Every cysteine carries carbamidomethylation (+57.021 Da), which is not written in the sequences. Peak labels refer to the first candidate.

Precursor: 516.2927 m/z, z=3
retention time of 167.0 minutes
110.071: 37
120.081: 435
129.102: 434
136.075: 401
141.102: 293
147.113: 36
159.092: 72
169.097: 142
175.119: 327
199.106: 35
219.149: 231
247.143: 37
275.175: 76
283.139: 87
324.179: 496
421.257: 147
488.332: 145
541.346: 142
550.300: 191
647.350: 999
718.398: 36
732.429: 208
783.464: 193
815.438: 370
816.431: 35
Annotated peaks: 647.350 -> y5, 324.179 -> y5++, 120.081 -> Imm-F, 815.438 -> y7, 175.119 -> y1, 141.102 -> internal PA-CO, 219.149 -> internal FV-CO, 732.429 -> b6, 550.300 -> y4, 421.257 -> y3, 169.097 -> internal PA, 247.143 -> internal FV, 718.398 -> y6
Top candidate: FKLETLPAPEFVR
Conf.: 0.98
Mods: none; Elemental formula: C74H115N17O19; Monoisotopic mass: 1545.8555 Da; Matched intensity: 70%; Backbone bonds with an ion: 6 of 12; From protein: Tryptophan 2-monooxygenase (PP_4983, Q88D45); Residues: 90-102; Organism: Pseudomonas putida; Residues whose order the peaks leave open: F1-L6, F11-V12

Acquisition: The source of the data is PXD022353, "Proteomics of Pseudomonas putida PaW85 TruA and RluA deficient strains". The sample originates from Pseudomonas putida KT2440. Experimental condition: strain: PaW85 (KT2440 isogenic); material: whole cells; genotype: wild type; medium: M9 glucose + casamino acids; time: mid-log phase. The protease here was trypsin. Recorded on LTQ Orbitrap XL.